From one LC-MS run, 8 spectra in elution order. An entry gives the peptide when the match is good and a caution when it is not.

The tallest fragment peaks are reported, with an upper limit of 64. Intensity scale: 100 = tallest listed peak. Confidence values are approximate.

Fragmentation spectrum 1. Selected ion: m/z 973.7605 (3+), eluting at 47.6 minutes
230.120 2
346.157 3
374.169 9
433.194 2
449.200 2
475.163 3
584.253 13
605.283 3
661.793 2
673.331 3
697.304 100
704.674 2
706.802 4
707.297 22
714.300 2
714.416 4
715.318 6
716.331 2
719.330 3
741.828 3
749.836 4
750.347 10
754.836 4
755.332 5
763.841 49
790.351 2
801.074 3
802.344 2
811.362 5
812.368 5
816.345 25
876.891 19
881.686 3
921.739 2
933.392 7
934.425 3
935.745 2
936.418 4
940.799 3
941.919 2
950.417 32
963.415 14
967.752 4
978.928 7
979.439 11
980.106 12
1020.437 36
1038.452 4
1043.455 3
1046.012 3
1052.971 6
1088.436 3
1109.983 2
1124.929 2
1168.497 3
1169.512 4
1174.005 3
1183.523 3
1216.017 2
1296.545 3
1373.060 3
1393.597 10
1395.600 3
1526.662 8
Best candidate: TGWDLVGHTSEDDLPEFGFD[Dehydrated]GGDSEVR (90%)
Peak identities:
230.120 2 none
346.157 3 none
374.169 9 PEF internal
433.194 2 none
449.200 2 none
475.163 3 none
584.253 13 y11++
605.283 3 y5
661.793 2 none
673.331 3 none
697.304 100 y13++
704.674 2 none
706.802 4 none
707.297 22 b13++
714.300 2 none
714.416 4 none
715.318 6 none
716.331 2 none
719.330 3 y7
741.828 3 none
749.836 4 none
750.347 10 none
754.836 4 b14-H2O++
755.332 5 b14-H2O++ 13C
763.841 49 b14++
790.351 2 none
801.074 3 none
802.344 2 y15-H2O++
811.362 5 y15++
812.368 5 b15++
816.345 25 y8
876.891 19 b16++
881.686 3 none
921.739 2 none
933.392 7 y17++
934.425 3 none
935.745 2 none
936.418 4 none
940.799 3 none
941.919 2 none
950.417 32 b17++
963.415 14 y9
967.752 4 parent-H2O+++
978.928 7 b18++
979.439 11 none
980.106 12 none
1020.437 36 y10
1038.452 4 none
1043.455 3 b19-H2O++
1046.012 3 none
1052.971 6 none
1088.436 3 none
1109.983 2 none
1124.929 2 none
1168.497 3 none
1169.512 4 none
1174.005 3 y22++
1183.523 3 b11
1216.017 2 none
1296.545 3 y12
1373.060 3 b26++
1393.597 10 y13
1395.600 3 b13-H2O
1526.662 8 b14

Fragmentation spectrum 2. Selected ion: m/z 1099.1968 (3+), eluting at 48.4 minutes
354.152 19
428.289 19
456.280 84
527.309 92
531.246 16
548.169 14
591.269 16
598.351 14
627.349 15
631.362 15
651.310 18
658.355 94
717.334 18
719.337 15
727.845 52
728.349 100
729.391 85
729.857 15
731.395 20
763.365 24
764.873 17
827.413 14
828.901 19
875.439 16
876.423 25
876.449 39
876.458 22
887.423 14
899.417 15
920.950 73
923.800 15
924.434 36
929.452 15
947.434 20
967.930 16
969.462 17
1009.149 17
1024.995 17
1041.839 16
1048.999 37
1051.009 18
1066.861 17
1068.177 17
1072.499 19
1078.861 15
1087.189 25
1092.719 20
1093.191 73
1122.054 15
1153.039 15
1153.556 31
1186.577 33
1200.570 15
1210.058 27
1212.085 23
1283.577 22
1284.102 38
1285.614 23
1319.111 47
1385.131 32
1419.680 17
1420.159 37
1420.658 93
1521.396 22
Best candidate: VATAIAMAFDNAALHGTNAPSAFQGYLDQSNK via the M+1 peak (85%); or anything else (15%)
Peak identities:
354.152 19 none
428.289 19 none
456.280 84 b5
527.309 92 b6
531.246 16 none
548.169 14 none
591.269 16 y5
598.351 14 none
627.349 15 none
631.362 15 none
651.310 18 none
658.355 94 b7
717.334 18 none
719.337 15 y13-NH3++
727.845 52 y13++
728.349 100 y13++ 13C
729.391 85 b8
729.857 15 none
731.395 20 none
763.365 24 y14++
764.873 17 none
827.413 14 none
828.901 19 none
875.439 16 none
876.423 25 b18-H2O++
876.449 39 none
876.458 22 b9
887.423 14 none
899.417 15 y17++
920.950 73 b19++
923.800 15 none
924.434 36 y8
929.452 15 none
947.434 20 none
967.930 16 none
969.462 17 none
1009.149 17 none
1024.995 17 none
1041.839 16 none
1048.999 37 none
1051.009 18 y20-H2O++
1066.861 17 none
1068.177 17 none
1072.499 19 none
1078.861 15 none
1087.189 25 none
1092.719 20 none
1093.191 73 parent-NH3+++
1122.054 15 b23++
1153.039 15 none
1153.556 31 none
1186.577 33 none
1200.570 15 none
1210.058 27 y23++
1212.085 23 none
1283.577 22 none
1284.102 38 none
1285.614 23 none
1319.111 47 y25++
1385.131 32 none
1419.680 17 none
1420.159 37 y27++
1420.658 93 y27++ 13C
1521.396 22 none

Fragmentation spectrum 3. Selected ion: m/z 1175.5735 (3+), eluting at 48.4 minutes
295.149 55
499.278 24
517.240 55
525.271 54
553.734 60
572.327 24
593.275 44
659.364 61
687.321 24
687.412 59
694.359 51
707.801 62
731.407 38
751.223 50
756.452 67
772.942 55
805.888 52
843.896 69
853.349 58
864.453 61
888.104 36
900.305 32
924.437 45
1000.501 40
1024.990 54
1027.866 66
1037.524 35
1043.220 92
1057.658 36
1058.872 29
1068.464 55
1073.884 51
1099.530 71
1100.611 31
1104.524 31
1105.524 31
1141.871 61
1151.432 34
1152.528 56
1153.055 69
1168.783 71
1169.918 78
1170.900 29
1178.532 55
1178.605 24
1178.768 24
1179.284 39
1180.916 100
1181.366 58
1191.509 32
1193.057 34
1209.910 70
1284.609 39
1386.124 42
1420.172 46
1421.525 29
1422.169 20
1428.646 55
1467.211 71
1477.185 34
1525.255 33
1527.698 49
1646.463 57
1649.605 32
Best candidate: unassigned

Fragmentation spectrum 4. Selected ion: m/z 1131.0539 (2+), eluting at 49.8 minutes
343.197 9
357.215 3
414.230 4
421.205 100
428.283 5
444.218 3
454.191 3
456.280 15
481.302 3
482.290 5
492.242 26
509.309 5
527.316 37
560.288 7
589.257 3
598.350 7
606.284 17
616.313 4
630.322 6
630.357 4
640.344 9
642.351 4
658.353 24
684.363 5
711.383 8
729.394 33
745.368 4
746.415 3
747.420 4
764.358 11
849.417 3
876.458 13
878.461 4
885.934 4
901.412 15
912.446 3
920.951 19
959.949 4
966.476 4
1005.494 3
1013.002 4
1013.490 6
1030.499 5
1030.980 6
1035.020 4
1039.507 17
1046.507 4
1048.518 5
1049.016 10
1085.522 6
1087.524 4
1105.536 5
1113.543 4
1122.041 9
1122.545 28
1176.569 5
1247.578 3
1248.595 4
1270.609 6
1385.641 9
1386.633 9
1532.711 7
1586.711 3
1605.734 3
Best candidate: VATAIAMAFDNAALHGTNAPSAF (99%)
Peak identities:
343.197 9 b4
357.215 3 none
414.230 4 none
421.205 100 y4
428.283 5 a5
444.218 3 none
454.191 3 none
456.280 15 b5
481.302 3 none
482.290 5 none
492.242 26 y5
509.309 5 b6-H2O
527.316 37 b6
560.288 7 none
589.257 3 y6-NH3
598.350 7 none
606.284 17 y6
616.313 4 none
630.322 6 none
630.357 4 none
640.344 9 b7-H2O
642.351 4 none
658.353 24 b7
684.363 5 none
711.383 8 b8-H2O
729.394 33 b8
745.368 4 none
746.415 3 none
747.420 4 none
764.358 11 y8
849.417 3 none
876.458 13 b9
878.461 4 none
885.934 4 none
901.412 15 y9
912.446 3 b19-NH3++
920.951 19 b19++
959.949 4 y19++
966.476 4 none
1005.494 3 none
1013.002 4 b21++
1013.490 6 none
1030.499 5 none
1030.980 6 none
1035.020 4 none
1039.507 17 b22-H2O++
1046.507 4 none
1048.518 5 b22++
1049.016 10 b22++ 13C
1085.522 6 y11
1087.524 4 b11-H2O
1105.536 5 b11
1113.543 4 none
1122.041 9 parent-H2O++
1122.545 28 parent-NH3++
1176.569 5 b12
1247.578 3 none
1248.595 4 none
1270.609 6 y13
1385.641 9 y14
1386.633 9 y14 13C
1532.711 7 y15
1586.711 3 y16-NH3
1605.734 3 none

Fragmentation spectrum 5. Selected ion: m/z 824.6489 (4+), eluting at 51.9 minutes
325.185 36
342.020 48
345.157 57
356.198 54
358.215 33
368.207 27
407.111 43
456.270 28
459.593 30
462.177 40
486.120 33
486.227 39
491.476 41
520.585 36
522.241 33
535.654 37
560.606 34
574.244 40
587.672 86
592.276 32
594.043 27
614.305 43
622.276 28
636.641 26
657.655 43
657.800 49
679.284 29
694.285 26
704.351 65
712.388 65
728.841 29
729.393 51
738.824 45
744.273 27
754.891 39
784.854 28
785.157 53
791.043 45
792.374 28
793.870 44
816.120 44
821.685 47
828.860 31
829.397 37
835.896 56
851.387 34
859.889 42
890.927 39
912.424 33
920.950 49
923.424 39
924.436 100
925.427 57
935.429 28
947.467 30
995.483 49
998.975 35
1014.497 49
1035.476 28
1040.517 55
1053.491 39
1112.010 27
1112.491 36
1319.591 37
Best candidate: VATAIAMAFDNAALHGTNAPSAFQGYLDQSNK via the M+1 peak (45%); or VATAIAMAFDNAALHGTNAPSAFQ[Deamidated]GYLDQSNK (10%); or anything else (45%)
Peak identities, assuming the first:
325.185 36 b4-H2O
342.020 48 none
345.157 57 none
356.198 54 none
358.215 33 none
368.207 27 none
407.111 43 none
456.270 28 none
459.593 30 none
462.177 40 none
486.120 33 none
486.227 39 none
491.476 41 none
520.585 36 none
522.241 33 none
535.654 37 none
560.606 34 none
574.244 40 y5-NH3
587.672 86 none
592.276 32 none
594.043 27 none
614.305 43 none
622.276 28 none
636.641 26 none
657.655 43 none
657.800 49 none
679.284 29 none
694.285 26 none
704.351 65 y6
712.388 65 none
728.841 29 none
729.393 51 b8
738.824 45 none
744.273 27 none
754.891 39 none
784.854 28 none
785.157 53 none
791.043 45 none
792.374 28 none
793.870 44 none
816.120 44 none
821.685 47 none
828.860 31 none
829.397 37 none
835.896 56 none
851.387 34 none
859.889 42 none
890.927 39 none
912.424 33 none
920.950 49 b19++
923.424 39 y26+++
924.436 100 y8
925.427 57 none
935.429 28 none
947.467 30 none
995.483 49 none
998.975 35 none
1014.497 49 none
1035.476 28 y9-NH3
1040.517 55 none
1053.491 39 none
1112.010 27 none
1112.491 36 none
1319.591 37 none

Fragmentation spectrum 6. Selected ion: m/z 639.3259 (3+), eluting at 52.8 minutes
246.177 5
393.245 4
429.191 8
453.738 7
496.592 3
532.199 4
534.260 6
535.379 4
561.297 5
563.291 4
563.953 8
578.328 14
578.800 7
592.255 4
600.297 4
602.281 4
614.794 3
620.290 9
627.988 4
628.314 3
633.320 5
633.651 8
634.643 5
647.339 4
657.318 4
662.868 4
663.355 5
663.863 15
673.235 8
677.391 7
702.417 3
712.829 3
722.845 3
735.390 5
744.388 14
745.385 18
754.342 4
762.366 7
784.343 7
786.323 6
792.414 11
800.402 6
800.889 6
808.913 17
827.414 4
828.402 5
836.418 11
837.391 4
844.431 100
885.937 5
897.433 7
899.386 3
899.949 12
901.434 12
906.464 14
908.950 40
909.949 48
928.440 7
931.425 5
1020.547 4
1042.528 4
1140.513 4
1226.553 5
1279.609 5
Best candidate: unknown

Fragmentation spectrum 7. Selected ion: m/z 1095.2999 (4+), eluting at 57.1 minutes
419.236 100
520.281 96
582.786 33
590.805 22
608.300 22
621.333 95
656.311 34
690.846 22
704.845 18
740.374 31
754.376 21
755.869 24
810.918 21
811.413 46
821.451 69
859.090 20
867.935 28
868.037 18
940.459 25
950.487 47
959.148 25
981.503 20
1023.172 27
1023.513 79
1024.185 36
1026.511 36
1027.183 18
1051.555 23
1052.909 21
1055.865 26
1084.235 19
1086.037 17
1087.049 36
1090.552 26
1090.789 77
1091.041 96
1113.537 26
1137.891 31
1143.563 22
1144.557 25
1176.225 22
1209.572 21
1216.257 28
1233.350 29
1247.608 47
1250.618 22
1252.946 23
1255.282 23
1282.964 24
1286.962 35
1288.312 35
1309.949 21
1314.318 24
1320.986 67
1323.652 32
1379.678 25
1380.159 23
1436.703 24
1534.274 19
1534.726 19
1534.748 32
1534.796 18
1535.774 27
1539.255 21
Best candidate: WTHTLLDDTVEPVLNGSVDAN[Deamidated]GRPLFVESTYESLTTPFR (70%); or anything else (30%)
Peak identities:
419.236 100 y3
520.281 96 y4
582.786 33 b10-H2O++
590.805 22 none
608.300 22 none
621.333 95 y5
656.311 34 b11++
690.846 22 none
704.845 18 b12++
740.374 31 none
754.376 21 b13++
755.869 24 none
810.918 21 b14++
811.413 46 none
821.451 69 y7
859.090 20 none
867.935 28 b15++
868.037 18 none
940.459 25 none
950.487 47 y8
959.148 25 none
981.503 20 none
1023.172 27 y28+++
1023.513 79 y37++++
1024.185 36 none
1026.511 36 b28+++
1027.183 18 none
1051.555 23 none
1052.909 21 none
1055.865 26 none
1084.235 19 none
1086.037 17 none
1087.049 36 none
1090.552 26 none
1090.789 77 parent-H2O++++
1091.041 96 parent-NH3++++
1113.537 26 y9
1137.891 31 none
1143.563 22 y20++
1144.557 25 none
1176.225 22 none
1209.572 21 y33+++
1216.257 28 none
1233.350 29 none
1247.608 47 none
1250.618 22 y22++
1252.946 23 none
1255.282 23 none
1282.964 24 none
1286.962 35 b35+++
1288.312 35 none
1309.949 21 none
1314.318 24 none
1320.986 67 none
1323.652 32 none
1379.678 25 y25++
1380.159 23 none
1436.703 24 none
1534.274 19 y28++
1534.726 19 none
1534.748 32 none
1534.796 18 none
1535.774 27 none
1539.255 21 b28++

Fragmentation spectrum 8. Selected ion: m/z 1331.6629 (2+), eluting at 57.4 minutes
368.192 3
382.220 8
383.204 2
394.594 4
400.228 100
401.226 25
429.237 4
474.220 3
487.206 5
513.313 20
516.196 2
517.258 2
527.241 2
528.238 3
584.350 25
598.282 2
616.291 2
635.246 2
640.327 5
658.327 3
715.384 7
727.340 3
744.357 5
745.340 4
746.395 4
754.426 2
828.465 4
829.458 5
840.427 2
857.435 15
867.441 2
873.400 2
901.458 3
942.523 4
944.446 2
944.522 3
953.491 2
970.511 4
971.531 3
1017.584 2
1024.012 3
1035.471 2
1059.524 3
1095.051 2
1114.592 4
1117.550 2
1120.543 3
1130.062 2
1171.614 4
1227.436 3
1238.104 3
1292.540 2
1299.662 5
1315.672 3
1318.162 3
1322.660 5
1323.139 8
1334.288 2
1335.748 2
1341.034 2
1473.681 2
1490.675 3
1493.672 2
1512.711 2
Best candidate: SVTDAAAQILM[Oxidation]NMQGTANLMAIPQR via the M+1 peak (95%); or SVTDAAAQILMNM[Oxidation]QGTANLMAIPQR via the M+1 peak (5%)
Peak identities, assuming the first:
368.192 3 none
382.220 8 y3-H2O
383.204 2 y3-NH3
394.594 4 none
400.228 100 y3
401.226 25 none
429.237 4 none
474.220 3 b5
487.206 5 none
513.313 20 y4
516.196 2 none
517.258 2 none
527.241 2 b6-H2O
528.238 3 none
584.350 25 y5
598.282 2 b7-H2O
616.291 2 b7
635.246 2 none
640.327 5 none
658.327 3 none
715.384 7 y6
727.340 3 b8-NH3
744.357 5 b8
745.340 4 none
746.395 4 none
754.426 2 none
828.465 4 y7
829.458 5 none
840.427 2 b9-NH3
857.435 15 b9
867.441 2 none
873.400 2 none
901.458 3 none
942.523 4 y8
944.446 2 none
944.522 3 none
953.491 2 b10-NH3
970.511 4 b10
971.531 3 none
1017.584 2 none
1024.012 3 none
1035.471 2 none
1059.524 3 none
1095.051 2 none
1114.592 4 y10
1117.550 2 b11
1120.543 3 none
1130.062 2 y21++
1171.614 4 y11
1227.436 3 none
1238.104 3 y23++
1292.540 2 none
1299.662 5 y12
1315.672 3 none
1318.162 3 none
1322.660 5 parent-NH3++
1323.139 8 none
1334.288 2 none
1335.748 2 none
1341.034 2 none
1473.681 2 b14-NH3
1490.675 3 b14
1493.672 2 none
1512.711 2 none

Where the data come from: Sample source (organism): Mycobacterium phage Bxb1. Protease used: trypsin. Data were collected on timsTOF Pro 2.